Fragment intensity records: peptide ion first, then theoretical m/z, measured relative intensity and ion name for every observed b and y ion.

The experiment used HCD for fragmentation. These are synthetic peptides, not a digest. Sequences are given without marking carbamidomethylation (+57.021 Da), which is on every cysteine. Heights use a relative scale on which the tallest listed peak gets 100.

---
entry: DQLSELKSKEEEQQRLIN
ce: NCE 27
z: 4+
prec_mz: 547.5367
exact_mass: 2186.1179
mz: [133.061, 244.093, 246.145, 357.177, 386.227, 501.270, 515.330, 538.965, 581.979, 610.306, 610.990, 648.001, 648.685, 685.695, 687.355, 691.371, 751.402, 771.447, 807.944, 872.465, 915.981, 971.497]
rel: [59, 36, 3, 4, 1, 1, 3, 3, 3, 6, 34, 11, 100, 23, 6, 7, 3, 2, 3, 1, 2, 1]
ion: ["y1+", "b2+", "y2+", "b3+", "y6++", "y12+++", "y4+", "y13+++", "y14+++", "b15+++", "y15+++", "b16+++", "y16+++", "b17+++", "y11++", "y17+++", "y12++", "y6+", "y13++", "y14++", "y15++", "b16++"]

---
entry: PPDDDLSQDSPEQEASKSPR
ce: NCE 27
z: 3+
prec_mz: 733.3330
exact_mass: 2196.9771
mz: [175.119, 195.113, 272.172, 287.669, 310.140, 323.188, 359.204, 387.709, 425.167, 451.738, 487.299, 516.259, 540.194, 564.786, 574.331, 608.302, 645.368, 653.278, 665.815, 729.845, 740.310, 773.361, 774.410, 829.903, 868.368, 887.416, 902.469, 944.930, 963.914, 983.395, 1002.443, 1031.512, 1050.969, 1070.427, 1128.564, 1215.596, 1296.523, 1330.623]
rel: [4, 2, 16, 3, 7, 10, 34, 5, 11, 21, 12, 4, 17, 100, 32, 77, 43, 23, 10, 5, 15, 18, 37, 16, 11, 10, 25, 4, 3, 45, 8, 8, 31, 41, 25, 4, 10, 3]
ion: ["y1+", "b2+", "y2+", "y5++", "b3+", "y6++", "y3+", "y7++", "b4+", "y8++", "y4+", "y9++", "b5+", "y10++", "y5+", "y11++", "y6+", "b6+", "y12++", "y13++", "b7+", "y14++", "y7+", "y15++", "b8+", "y16++", "y8+", "y17++", "b18++", "b9+", "y18++", "y9+", "y19++", "b10+", "y10+", "y11+", "b12+", "y12+"]

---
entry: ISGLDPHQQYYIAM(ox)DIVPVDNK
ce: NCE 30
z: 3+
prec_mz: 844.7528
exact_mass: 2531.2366
mz: [147.113, 201.123, 261.156, 376.183, 475.251, 486.256, 572.304, 651.809, 671.372, 784.456, 899.483, 931.443, 976.485, 1046.519, 1117.556, 1139.548, 1302.611]
rel: [10, 14, 27, 17, 3, 10, 100, 5, 27, 12, 12, 4, 11, 12, 12, 5, 17]
ion: ["y1+", "b2+", "y2+", "y3+", "y4+", "b5+", "y5+", "b11++", "y6+", "y7+", "y8+", "b16++", "b9+", "y9+", "y10+", "b10+", "b11+"]

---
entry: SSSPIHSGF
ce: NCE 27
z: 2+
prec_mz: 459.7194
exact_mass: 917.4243
mz: [166.086, 175.071, 223.108, 262.103, 310.140, 329.171, 359.156, 372.687, 377.180, 416.203, 447.199, 472.240, 560.283, 609.299, 657.336, 696.331, 744.367, 753.353, 831.400]
rel: [18, 41, 5, 2, 4, 61, 1, 40, 1, 2, 39, 1, 17, 2, 100, 1, 68, 3, 8]
ion: ["y1+", "b2+", "y2+", "b3+", "y3+", "y6++", "b4+", "y7++", "b8++", "y8++", "y4+", "b5+", "y5+", "b6+", "y6+", "b7+", "y7+", "b8+", "y8+"]